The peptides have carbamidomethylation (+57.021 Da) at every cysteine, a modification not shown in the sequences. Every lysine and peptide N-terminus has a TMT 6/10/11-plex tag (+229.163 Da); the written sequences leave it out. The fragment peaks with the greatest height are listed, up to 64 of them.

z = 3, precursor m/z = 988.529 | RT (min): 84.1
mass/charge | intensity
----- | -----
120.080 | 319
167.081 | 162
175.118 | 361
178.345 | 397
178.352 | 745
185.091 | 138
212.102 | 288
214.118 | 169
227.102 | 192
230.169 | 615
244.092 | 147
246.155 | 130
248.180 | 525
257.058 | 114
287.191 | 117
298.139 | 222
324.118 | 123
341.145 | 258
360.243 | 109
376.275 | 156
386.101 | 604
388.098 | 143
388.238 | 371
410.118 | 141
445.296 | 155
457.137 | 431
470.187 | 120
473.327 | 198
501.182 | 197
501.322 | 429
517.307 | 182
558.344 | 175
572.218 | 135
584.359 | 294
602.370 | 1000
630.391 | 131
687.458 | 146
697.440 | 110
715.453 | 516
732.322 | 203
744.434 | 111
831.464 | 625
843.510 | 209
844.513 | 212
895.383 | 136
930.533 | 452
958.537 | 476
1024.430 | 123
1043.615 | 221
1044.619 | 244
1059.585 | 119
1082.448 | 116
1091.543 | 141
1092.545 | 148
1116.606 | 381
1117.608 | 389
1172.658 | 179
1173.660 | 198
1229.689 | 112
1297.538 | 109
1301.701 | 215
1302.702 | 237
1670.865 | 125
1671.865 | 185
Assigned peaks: {"b4": 602.370, "y8": 831.464, "intact tag": 230.169, "b5": 715.453, "b7": 958.537, "y9": 930.533, "b3": 501.322, "b9 iso1": 1117.608, "b9": 1116.606, "b2": 388.238, "y1": 175.118, "b4-H2O": 584.359, "y10 iso1": 1044.619, "y12 iso1": 1302.702, "y10": 1043.615, "y12": 1301.701, "b6 iso1": 844.513, "b6": 843.510, "a3": 473.327, "y11 iso1": 1173.660, "y16-CH4SO iso1": 1671.865, "y5": 517.307, "y11": 1172.658, "QD internal": 244.092, "a5": 687.458, "y6": 630.391, "y2": 246.155, "y16-CH4SO": 1670.865, "b8": 1059.585, "b1": 287.191, "b10": 1229.689, "y7": 744.434, "b5-H2O": 697.440, "a2": 360.243}
Possible sequences:
- GTITIQDTGIGM(ox)TQEELVSNLGTIAR, probability 0.90
Theoretical neutral mass: 2962.5484 Da | Explained intensity: 58% | Cleavages seen: 20 of 25 | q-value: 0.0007

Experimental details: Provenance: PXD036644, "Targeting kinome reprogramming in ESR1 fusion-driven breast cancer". Species listed for the study: Homo sapiens and Mus musculus. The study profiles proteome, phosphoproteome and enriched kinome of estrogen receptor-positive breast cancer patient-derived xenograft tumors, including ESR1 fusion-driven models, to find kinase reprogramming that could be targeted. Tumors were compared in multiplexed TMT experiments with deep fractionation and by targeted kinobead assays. The protease used was trypsin. MS/MS on LTQ Orbitrap, fragmentation by HCD.